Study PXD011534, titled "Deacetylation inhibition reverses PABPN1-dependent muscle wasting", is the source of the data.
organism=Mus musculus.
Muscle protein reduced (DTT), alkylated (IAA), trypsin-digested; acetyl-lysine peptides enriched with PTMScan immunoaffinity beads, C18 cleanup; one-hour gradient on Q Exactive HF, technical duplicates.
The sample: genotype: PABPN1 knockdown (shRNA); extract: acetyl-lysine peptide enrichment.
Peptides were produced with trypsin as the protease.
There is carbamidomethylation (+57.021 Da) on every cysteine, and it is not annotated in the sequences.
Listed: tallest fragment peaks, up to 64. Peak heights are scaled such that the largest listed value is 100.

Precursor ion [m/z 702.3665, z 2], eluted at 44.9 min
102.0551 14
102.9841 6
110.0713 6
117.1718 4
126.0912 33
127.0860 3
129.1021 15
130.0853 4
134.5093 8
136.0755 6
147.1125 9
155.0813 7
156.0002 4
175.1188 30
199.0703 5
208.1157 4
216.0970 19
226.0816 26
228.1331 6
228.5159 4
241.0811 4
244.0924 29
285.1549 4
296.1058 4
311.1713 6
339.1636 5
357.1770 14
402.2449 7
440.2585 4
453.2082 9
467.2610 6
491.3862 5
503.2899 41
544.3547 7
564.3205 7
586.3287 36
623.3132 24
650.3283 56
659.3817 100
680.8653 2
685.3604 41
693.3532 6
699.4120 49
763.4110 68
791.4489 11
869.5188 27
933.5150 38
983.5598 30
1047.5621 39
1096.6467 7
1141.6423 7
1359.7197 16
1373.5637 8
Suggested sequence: ENLNK(ac)LM(ox)TNLR (0.99)
Formula: C58H102N18O20S; Calculated mass: 1402.7238 Da; Matched intensity: 66%; Bonds covered: 8 of 10; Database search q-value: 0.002; Measured neutral mass: 1402.718 Da
Marked peaks: 102.0551 -> a1 | 126.0912 -> K(ac)-NH3 immonium | 175.1188 -> y1 | 216.0970 -> a2 | 226.0816 -> b2-H2O | 228.1331 -> int NL | 244.0924 -> b2 | 285.1549 -> int NK(ac) | 339.1636 -> b3-H2O | 357.1770 -> b3 | 402.2449 -> y3 | 453.2082 -> b4-H2O | 467.2610 -> y7^2 | 503.2899 -> y4 | 586.3287 -> y5-CH4SO | 623.3132 -> b5-H2O | 650.3283 -> y5 | 699.4120 -> y6-CH4SO | 763.4110 -> y6 | 869.5188 -> y7-CH4SO | 933.5150 -> y7 | 983.5598 -> y8-CH4SO | 1047.5621 -> y8 | 1096.6467 -> y9-CH4SO